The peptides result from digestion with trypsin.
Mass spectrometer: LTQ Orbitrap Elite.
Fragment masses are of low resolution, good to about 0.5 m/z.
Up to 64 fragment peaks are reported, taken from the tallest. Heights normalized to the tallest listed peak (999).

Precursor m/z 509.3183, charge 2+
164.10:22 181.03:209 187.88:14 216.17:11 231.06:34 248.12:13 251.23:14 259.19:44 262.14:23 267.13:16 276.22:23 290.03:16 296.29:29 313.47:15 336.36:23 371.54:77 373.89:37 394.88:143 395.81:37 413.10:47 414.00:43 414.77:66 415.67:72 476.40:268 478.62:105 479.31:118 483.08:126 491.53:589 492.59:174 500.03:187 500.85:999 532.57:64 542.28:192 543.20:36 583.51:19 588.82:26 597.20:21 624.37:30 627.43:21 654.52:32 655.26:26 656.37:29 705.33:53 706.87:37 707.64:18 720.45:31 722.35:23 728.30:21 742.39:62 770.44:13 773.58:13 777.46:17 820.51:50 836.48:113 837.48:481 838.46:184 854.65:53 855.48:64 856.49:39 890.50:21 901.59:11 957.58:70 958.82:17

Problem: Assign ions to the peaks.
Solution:
y1 +R[Label:13C(6)] 181.03
y3 +YK[Label:2H(4)] 476.40
y5 +HE 742.39
y6 +I 855.48
b2 +R[Label:13C(6)]I 276.22
b3 +H 413.10
b4 +E 542.28
b5 +Y 705.33
b6 +K[Label:2H(4)] 837.48
y1-NH3 164.10
y2-NH3 296.29
b2-NH3 259.19
b6-NH3 820.51
b4 iso1 543.20
y6 iso1 856.49

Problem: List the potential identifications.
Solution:
1. R[Label:13C(6)]IHEYK[Label:2H(4)]R[Label:13C(6)] (high)

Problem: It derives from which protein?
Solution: Glycogen phosphorylase, brain form (PYGB, P11216), residues 570 to 576; it is shared, with other genes numbering 3.

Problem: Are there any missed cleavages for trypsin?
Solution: No missed sites.